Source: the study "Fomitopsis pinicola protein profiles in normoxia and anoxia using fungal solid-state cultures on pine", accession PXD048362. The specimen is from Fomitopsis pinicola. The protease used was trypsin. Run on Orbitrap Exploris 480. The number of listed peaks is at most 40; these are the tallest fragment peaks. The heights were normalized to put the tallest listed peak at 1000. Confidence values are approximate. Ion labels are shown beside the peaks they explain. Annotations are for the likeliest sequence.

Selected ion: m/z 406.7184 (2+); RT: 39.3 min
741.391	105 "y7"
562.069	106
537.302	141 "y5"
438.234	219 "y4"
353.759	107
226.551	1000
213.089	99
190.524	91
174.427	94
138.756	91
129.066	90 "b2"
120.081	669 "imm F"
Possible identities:
  AGFVFSGK - confident
Mods: none
Molecular formula: C39H57N9O10
Monoisotopic mass: 811.4228 Da
Mass error: -0.7 ppm
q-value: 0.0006
Measured neutral mass: 811.422 Da